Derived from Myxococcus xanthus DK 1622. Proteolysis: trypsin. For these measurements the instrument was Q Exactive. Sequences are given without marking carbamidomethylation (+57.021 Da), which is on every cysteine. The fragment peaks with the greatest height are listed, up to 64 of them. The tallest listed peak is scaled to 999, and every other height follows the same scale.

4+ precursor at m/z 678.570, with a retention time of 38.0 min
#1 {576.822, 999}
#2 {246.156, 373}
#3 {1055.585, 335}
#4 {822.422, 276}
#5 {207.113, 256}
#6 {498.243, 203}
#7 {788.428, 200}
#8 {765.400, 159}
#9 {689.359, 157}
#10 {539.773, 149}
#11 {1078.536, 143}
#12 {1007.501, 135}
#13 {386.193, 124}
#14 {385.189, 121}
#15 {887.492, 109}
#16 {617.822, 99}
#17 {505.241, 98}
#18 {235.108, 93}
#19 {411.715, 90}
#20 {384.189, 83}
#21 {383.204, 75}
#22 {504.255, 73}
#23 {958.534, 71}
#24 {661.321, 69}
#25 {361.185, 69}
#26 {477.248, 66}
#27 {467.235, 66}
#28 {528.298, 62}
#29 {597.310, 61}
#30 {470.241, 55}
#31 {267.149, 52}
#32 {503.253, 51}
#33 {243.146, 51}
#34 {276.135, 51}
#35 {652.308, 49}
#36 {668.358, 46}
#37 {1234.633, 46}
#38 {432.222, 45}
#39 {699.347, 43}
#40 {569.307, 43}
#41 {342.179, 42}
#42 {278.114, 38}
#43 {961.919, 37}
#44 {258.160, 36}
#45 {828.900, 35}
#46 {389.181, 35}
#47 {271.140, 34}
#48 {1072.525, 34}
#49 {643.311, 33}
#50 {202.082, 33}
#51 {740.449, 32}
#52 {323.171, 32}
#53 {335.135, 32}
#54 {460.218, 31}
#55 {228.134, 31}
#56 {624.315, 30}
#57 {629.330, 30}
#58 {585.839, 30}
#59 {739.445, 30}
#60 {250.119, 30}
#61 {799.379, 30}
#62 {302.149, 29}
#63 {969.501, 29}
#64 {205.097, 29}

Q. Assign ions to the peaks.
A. y2 246.156, y3 361.185, y4 498.243, y5 597.310, y7 765.400, y7++ 383.204, y8 822.422, y8++ 411.715, y10 1007.501, y10++ 504.255, y11 1078.536, y11++ 539.773, y13 1234.633, y13++ 617.822, y14++ 699.347, b2 235.108, b6 505.241, b7 652.308, b8 799.379, y9-NH3++ 467.235, a2 207.113, a6 477.248, a7 624.315, internal SN 202.082, internal GVA 228.134, internal NY-CO 250.119, internal GGGV 271.140, internal FQ 276.135, internal NY 278.114, internal NYG 335.135

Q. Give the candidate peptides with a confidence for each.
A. AYGGGVFFQEGSNYGVAGQGPAVHDAR (prob. 0.99)

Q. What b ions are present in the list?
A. b2, b6, b7 and b8.

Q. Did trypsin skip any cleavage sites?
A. The peptide contains none.

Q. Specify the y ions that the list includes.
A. y2, y3, y4, y5, y7, y8, y10, y11, y13 and y14.